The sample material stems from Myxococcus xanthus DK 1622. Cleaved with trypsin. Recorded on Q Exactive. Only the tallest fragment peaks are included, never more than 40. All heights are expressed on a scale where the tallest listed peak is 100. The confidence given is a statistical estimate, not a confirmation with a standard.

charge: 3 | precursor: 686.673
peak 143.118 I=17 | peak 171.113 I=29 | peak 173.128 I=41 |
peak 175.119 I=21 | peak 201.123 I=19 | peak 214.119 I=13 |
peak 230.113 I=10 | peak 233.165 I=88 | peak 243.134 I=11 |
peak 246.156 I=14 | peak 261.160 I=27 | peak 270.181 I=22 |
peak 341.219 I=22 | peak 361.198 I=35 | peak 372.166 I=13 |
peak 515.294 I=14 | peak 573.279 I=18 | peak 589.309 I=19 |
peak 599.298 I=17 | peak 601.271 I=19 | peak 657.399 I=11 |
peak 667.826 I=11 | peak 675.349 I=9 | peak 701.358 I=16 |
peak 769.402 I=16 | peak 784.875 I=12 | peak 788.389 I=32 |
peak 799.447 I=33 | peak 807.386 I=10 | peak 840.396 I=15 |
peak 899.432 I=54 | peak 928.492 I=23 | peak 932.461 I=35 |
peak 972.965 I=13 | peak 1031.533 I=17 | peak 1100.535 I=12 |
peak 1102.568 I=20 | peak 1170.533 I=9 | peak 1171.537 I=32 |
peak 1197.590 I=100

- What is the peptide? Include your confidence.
  LFTQSFHPGDEPIVEWR
Estimated probability: 99%

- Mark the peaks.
  * 175.119 = y1
* 361.198 = y2
* 589.309 = y4
* 799.447 = y6
* 928.492 = y7
* 1100.535 = y9
* 1197.590 = y10
* 599.298 = y10 2+
* 667.826 = y11 2+
* 899.432 = y15 2+
* 972.965 = y16 2+
* 261.160 = b2
* 233.165 = a2
* 230.113 = TQ internal
* 372.166 = SFH internal
Likely interfering peptide: VPFTLVVGDNEVSGEGVSPR, 3+, precursor 686.69. Ions: y5 515.294, b6 657.399, y7 701.358, y8 788.389